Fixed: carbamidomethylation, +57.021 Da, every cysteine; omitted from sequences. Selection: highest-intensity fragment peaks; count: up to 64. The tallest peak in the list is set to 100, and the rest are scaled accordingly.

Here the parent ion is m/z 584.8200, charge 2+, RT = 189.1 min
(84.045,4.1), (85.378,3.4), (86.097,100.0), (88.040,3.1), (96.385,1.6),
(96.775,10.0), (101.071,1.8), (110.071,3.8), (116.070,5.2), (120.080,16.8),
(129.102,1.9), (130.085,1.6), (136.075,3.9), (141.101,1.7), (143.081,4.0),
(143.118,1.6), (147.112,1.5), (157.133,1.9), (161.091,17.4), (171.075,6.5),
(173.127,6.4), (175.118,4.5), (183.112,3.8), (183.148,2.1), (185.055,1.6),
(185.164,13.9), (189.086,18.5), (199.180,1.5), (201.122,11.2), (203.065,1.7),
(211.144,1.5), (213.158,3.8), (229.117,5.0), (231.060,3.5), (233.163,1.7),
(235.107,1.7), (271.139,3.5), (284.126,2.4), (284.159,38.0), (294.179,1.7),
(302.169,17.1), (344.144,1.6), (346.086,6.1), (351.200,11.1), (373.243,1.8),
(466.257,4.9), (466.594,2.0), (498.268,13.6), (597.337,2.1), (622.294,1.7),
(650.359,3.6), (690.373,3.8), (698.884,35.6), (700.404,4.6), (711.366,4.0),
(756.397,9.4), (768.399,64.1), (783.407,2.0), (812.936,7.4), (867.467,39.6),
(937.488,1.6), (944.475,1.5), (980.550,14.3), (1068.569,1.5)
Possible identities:
* TSLVGNVFGFK (0.70)
* TSIVGNVFGFK (0.25)
Marked peaks (first sequence): {"imm L/I": 86.097, "imm F": 120.080, "y1-H2O+": 129.102, "y1-NH3+": 130.085, "y1+": 147.112, "a2+": 161.091, "b2-H2O+": 171.075, "internal SL-CO": 173.127, "internal SL-H2O": 183.112, "internal LV-CO": 185.164, "b2+": 189.086, "internal SL": 201.122, "internal LV": 213.158, "internal VGN": 271.139, "b3-H2O+": 284.159, "y2+": 294.179, "b3+": 302.169, "y3+": 351.200, "y4+": 498.268, "y5+": 597.337, "y7+": 768.399, "y8+": 867.467, "y9+": 980.550}

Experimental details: Enzymatic digestion was performed using trypsin. MS instrument: Q Exactive | fragmentation: HCD.